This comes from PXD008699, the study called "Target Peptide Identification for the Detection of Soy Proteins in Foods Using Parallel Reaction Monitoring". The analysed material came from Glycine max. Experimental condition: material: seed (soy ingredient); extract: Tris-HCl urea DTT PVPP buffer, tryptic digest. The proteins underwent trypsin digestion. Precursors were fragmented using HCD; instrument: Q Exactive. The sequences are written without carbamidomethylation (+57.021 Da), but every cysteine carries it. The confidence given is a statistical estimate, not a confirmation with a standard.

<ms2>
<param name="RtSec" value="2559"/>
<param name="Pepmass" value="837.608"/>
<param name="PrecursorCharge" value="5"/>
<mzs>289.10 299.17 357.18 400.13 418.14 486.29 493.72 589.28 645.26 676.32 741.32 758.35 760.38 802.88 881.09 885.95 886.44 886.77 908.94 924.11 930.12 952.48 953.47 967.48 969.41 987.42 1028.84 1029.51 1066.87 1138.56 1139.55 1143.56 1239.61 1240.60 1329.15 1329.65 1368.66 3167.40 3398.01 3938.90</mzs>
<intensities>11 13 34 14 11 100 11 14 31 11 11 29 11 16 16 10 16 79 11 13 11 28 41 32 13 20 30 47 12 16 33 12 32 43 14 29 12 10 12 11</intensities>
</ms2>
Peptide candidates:
#1 LNECQLNNLNALEPDHRVESEGGLIQTWN[Deamidated]SQHPELK, probability 55%
#2 LNECQLNNLNALEPDHRVESEGGLIQTWNSQ[Deamidated]HPELK, probability 15%
#3 LNECQLNNLNALEPDHRVESEGGLIQ[Deamidated]TWNSQHPELK, probability 5%
Too few site-determining ions to place the modification firmly.
Labelled peaks (first sequence):
289.10 internal-CQ
299.17 internal-LNA
357.18 b3
400.13 internal-ECQ-H2O
418.14 internal-ECQ
486.29 y4
645.26 b5
676.32 y11-NH3++
741.32 b6-NH3
758.35 b6
886.77 y23+++
953.47 y8
967.48 y25+++
969.41 b8-NH3
1066.87 y28+++
1139.55 y9
1240.60 y10
1329.65 y23++
1368.66 y11
3938.90 y34-H2O